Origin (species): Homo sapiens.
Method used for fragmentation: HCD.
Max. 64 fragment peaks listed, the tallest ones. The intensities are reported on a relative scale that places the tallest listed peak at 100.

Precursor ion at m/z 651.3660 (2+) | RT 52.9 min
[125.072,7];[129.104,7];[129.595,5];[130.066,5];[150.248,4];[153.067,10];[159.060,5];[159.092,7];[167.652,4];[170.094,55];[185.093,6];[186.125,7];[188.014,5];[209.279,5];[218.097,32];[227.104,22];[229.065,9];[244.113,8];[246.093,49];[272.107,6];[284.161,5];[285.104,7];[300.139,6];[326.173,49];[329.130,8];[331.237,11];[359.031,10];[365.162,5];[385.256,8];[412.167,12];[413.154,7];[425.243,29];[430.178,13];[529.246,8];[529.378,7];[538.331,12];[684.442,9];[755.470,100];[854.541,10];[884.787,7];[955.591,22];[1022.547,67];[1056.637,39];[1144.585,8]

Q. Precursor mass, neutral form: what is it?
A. With 1.00728 as the proton mass, (m/z − 1.00728) × 2 = 1300.717 Da.

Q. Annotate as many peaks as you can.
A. [(129.104, "y1-H2O"), (218.097, "a2"), (227.104, "int(PE)"), (229.065, "b2-NH3"), (246.093, "b2"), (326.173, "int(VPE)"), (329.130, "b3-H2O"), (331.237, "y3"), (425.243, "int(VPEV)"), (430.178, "b4-H2O"), (529.246, "b5-H2O"), (529.378, "y5"), (538.331, "int(PEVVL)"), (755.470, "y7"), (854.541, "y8"), (955.591, "y9"), (1056.637, "y10")]

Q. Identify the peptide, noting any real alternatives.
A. NMTTVPEVVLAK (0.99)

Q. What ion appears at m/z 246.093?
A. The peak at m/z 246.093 comes from b2, that is, the first 2 residues (NM), charge 1+.

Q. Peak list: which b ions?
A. b2.